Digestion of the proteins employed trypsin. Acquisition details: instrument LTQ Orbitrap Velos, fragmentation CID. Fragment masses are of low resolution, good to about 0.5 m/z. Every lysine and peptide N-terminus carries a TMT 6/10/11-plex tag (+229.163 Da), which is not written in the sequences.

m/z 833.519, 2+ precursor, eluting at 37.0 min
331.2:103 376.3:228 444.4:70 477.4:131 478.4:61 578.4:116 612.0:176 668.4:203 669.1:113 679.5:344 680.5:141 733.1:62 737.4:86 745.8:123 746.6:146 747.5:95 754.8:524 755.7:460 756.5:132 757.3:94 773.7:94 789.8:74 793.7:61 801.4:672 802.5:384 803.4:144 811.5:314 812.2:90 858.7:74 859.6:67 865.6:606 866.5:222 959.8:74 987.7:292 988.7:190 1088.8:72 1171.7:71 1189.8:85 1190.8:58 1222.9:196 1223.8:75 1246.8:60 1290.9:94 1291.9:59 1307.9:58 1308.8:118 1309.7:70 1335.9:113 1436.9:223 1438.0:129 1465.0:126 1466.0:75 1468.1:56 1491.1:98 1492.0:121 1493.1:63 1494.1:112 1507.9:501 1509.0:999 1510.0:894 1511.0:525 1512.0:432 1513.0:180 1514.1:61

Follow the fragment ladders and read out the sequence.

The precursor, m/z 833.519 with charge state 2+, has neutral mass 1665.023 Da.

We read the y series from the C-terminus, starting from water plus a proton (19.018):
y1 376.3: +357.3 = K(+229.16)
y2 477.4: +101.1 = T
y3 578.4: +101.0 = T
y4 679.5: +101.1 = T
y ion 865.6: +186.1 = maybe W, or A + D, or E + G, or S + V; order not shown
y ion 1222.9: +357.3 = K(+229.16)
y ion 1335.9: +113.0 = L/I
Subtracting the last y ion from MH+: 330.1 = T with the terminal +229.16

b-ion series, N-terminus onward, starting at 1.007 (a proton):
b1 331.2: +330.2 = T with the terminal +229.16
b2 444.4: +113.2 = L/I
b3 801.4: +357.0 = K(+229.16)
b4 858.7: +57.3 = G
b5 987.7: +129.0 = E
b6 1088.8: +101.1 = T
b7 1189.8: +101.0 = T
b8 1290.9: +101.1 = T
Gap between the last b ion and the whole peptide (MH+, less water): 357.1 = K(+229.16)

The assignment is TLKGETTTK, and calculation gives its mass as 1665.028 Da. The mass differences alone cannot distinguish L from I.

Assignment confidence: very high
Annotation: 801.4 = b3; 865.6 = y6; 802.5 = b3 M+1; 679.5 = y4; 987.7 = b5; 376.3 = y1; 866.5 = y6 M+1; 1222.9 = y7; 988.7 = b5 M+1; 612.0 = y7 2+; 680.5 = y4 M+1; 477.4 = y2; 578.4 = y3; 1335.9 = y8; 331.2 = b1; 773.7 = a3; 1290.9 = b8; 1189.8 = b7; 1223.8 = y7 M+1; 858.7 = b4; 959.8 = a5; 1088.8 = b6; 1171.7 = b7-H2O; 444.4 = b2; 1291.9 = b8 M+1; 1190.8 = b7 M+1